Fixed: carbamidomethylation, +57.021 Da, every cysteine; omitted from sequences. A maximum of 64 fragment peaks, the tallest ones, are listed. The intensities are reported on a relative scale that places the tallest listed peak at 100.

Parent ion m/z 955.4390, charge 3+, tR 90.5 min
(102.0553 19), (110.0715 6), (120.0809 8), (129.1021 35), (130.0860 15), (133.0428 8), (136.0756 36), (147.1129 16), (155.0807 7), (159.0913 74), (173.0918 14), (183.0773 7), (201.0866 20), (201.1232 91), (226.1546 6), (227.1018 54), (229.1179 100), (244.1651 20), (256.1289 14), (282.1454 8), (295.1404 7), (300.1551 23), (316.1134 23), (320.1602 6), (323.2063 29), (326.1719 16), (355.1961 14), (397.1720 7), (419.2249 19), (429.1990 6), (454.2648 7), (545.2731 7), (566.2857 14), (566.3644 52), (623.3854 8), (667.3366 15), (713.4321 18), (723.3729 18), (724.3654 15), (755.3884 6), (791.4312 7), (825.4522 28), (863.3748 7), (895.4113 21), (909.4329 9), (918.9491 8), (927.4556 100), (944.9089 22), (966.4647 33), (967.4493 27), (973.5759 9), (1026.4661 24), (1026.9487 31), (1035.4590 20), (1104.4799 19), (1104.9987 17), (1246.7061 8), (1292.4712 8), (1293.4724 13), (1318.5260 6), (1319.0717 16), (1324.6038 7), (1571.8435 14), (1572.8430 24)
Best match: VEAEDLGVYYCFQ(-17.03)GSHVPYTFGGGTK - 0.35
Neutral mass: 2863.295 Da
Interpreted peaks: 147.1129: y1; 419.2249: y5; 566.2857: y6; 667.3366: y7; 927.4556: y9; 863.3748: y16^2; 944.9089: y17^2; 1026.4661: y18^2; 1104.4799: y20^2; 229.1179: b2; 300.1551: b3; 429.1990: b4; 129.1021: y1-H2O; 130.0860: y1-NH3; 173.0918: y4-NH3^2; 909.4329: y9-H2O; 282.1454: b3-H2O; 201.1232: a2; 183.0773: int(EA-H2O); 201.0866: int(EA); 316.1134: int(AED); 320.1602: int(GVY); 102.0553: imm(E); 110.0715: imm(H); 120.0809: imm(F); 133.0428: imm(C(cam)); 136.0756: imm(Y)

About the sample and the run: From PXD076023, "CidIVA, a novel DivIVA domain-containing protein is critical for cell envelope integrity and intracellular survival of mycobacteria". Proteins were cut into peptides with trypsin. MS instrument: orbitrap | fragmentation: HCD.